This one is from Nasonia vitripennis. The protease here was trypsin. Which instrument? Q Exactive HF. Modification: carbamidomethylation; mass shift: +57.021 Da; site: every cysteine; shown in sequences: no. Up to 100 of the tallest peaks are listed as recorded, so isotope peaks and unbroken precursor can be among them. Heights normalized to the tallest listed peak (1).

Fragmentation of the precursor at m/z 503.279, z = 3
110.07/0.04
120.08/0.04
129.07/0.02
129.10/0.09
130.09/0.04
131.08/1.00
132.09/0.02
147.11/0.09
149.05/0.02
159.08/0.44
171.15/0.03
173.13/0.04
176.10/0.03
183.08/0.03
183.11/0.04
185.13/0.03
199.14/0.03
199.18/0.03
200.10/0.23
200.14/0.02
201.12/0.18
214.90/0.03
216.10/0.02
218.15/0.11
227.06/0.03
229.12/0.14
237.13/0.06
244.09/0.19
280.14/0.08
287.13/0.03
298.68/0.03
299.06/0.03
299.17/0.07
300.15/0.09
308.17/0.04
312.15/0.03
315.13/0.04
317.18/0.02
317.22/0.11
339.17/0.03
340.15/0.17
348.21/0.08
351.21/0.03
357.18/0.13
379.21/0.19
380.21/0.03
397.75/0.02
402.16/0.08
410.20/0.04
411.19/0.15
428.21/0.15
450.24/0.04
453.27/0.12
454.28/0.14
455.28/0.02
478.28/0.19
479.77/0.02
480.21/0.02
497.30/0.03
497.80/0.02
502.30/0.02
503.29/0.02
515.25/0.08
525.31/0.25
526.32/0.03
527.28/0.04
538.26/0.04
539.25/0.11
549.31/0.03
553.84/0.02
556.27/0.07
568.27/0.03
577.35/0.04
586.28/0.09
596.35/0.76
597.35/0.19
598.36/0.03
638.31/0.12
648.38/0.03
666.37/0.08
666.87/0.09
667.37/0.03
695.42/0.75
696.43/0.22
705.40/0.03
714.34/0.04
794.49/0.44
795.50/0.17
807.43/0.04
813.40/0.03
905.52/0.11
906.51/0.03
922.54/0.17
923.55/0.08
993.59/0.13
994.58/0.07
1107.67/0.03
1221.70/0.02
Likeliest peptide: SAQDLAQVVAAHVAK
Posterior probability: 99%
Could also be: none
Formula: C65H110N20O21
Calculated monoisotopic mass: 1506.8154 Da
Backbone bonds with an ion: 13 of 14
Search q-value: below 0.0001
Source protein: D-3-phosphoglycerate dehydrogenase (100116297, A0A7M7G255)
Location: 465-479
Measured neutral mass: 1506.815 Da
Order not shown by the fragments: S1-A2
Peak labels: 110.07 is imm(H) | 129.10 is y1-H2O | 130.09 is y1-NH3 | 131.08 is a2 | 132.09 is a2 M+1 | 147.11 is y1 | 159.08 is b2 | 171.15 is int. VV-CO | 185.13 is int. LA | 199.14 is int. VV | 200.10 is int. AQ | 200.14 is y2-H2O | 201.12 is y2-NH3 | 216.10 is int. QD-CO | 218.15 is y2 | 229.12 is int. DL | 237.13 is int. HV | 244.09 is int. QD | 280.14 is int. AAH | 287.13 is b3 | 298.68 is y6 2+ | 299.17 is int. AQV | 300.15 is int. DLA | 308.17 is int. AHV | 315.13 is int. AQD | 317.22 is y3 | 348.21 is y7 2+ | 357.18 is int. QDL | 379.21 is int. VAAH | 380.21 is int. VAAH M+1 | 397.75 is y8 2+ | 402.16 is b4 | 428.21 is int. AQDL | 454.28 is y4 | 455.28 is y4 M+1 | 497.30 is y10 2+ | 497.80 is y10 2+ M+1 | 515.25 is b5 | 525.31 is y5 | 526.32 is y5 M+1 | 553.84 is y11 2+ | 568.27 is b6-H2O | 586.28 is b6 | 596.35 is y6 | 597.35 is y6 M+1 | 598.36 is y6 M+2 | 666.37 is y13-H2O 2+ | 666.87 is y13-NH3 2+ | 695.42 is y7 | 696.43 is y7 M+1 | 714.34 is b7 | 794.49 is y8 | 795.50 is y8 M+1 | 813.40 is b8 | 905.52 is y9-NH3 | 906.51 is y9-NH3 M+1 | 922.54 is y9 | 923.55 is y9 M+1 | 993.59 is y10 | 1221.70 is y12